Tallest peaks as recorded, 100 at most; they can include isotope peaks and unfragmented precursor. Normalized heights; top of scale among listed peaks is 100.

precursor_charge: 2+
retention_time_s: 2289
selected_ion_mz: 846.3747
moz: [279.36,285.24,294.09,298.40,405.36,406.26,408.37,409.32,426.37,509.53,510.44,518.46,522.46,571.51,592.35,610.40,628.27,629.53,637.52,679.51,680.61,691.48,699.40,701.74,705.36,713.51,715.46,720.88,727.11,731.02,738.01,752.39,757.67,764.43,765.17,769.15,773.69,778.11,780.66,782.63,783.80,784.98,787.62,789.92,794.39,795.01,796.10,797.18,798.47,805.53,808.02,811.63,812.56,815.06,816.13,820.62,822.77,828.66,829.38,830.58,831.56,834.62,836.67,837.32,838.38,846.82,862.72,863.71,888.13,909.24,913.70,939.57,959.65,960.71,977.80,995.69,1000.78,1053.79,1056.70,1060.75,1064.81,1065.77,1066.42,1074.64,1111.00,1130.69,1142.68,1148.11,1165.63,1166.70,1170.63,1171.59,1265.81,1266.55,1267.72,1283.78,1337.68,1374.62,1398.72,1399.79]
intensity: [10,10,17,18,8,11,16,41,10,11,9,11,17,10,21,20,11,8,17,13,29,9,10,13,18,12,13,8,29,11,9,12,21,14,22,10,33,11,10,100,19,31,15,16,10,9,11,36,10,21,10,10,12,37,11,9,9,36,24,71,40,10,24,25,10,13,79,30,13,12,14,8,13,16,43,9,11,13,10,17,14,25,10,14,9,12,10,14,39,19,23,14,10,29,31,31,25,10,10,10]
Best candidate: AGPEATTSDPQDLDM(ox)K (99%)
Modified residues: oxidation on M15
Error: -0.4 ppm
Intensity explained: 38%
Backbone bonds with an ion: 11 of 15
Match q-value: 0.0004
Protein match: Paralemmin-1 (PALM, O75781)
Residues: 362-377
Taxon: Homo sapiens
Peptide ends: one end was not made by the enzyme
Order not shown by the fragments: A1-G2, P3-E4, P10-Q11, M15-K16
Ion assignments: y2 294.09, b5-H2O 408.37, y3 409.32, b5 426.37, y4 522.46, b7-H2O 610.40, b7 628.27, y5 637.52, b8 715.46, y14++ 782.63, b9-H2O 812.56, b9 830.58, b9 isotope 831.56, y7 862.72, y7 isotope 863.71, y8 977.80, y10 1165.63, y10 isotope 1166.70, b12 1170.63, b12 isotope 1171.59, b13 1283.78, y12 1337.68, b14 1398.72, b14 isotope 1399.79

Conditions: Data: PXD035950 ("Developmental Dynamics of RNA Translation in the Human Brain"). Sampled organism(s): Homo sapiens. Sample conditions: material: neurons. The protein sample was treated with trypsin for digestion. MS instrument: LTQ Orbitrap Velos | fragmentation: CID. Fragments were measured at unit resolution, so match them within 0.5 m/z.